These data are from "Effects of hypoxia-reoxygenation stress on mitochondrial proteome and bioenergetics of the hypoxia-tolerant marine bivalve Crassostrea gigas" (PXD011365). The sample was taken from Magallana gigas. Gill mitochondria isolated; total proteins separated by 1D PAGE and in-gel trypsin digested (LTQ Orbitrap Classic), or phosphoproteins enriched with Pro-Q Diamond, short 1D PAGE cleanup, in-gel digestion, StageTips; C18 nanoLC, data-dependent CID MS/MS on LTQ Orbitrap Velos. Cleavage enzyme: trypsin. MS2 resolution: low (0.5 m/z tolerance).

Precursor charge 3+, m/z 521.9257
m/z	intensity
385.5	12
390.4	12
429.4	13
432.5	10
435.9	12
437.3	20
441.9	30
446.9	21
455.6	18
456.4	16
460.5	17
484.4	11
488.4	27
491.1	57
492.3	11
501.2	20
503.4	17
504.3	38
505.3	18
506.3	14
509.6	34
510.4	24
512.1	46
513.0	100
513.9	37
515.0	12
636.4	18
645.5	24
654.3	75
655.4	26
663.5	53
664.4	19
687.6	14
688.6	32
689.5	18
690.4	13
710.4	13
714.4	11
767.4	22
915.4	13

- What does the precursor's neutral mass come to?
  1562.755 Da, which is the difference m/z − 1.00728 multiplied by 3.

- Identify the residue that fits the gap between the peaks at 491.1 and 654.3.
  Subtraction gives 163.2, which matches the residue mass of tyrosine (Y) (163.1).

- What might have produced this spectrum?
  THDKDLSLYSEQK (confidence 99%)

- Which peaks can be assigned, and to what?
  b8-H2O++ = 446.9; b8++ = 455.6; y8++ = 484.4; y12+++ = 488.4; y4 = 491.1; b11++ = 645.5; y5 = 654.3; y5 13C = 655.4; y11++ = 663.5; b6 = 710.4; y6 = 767.4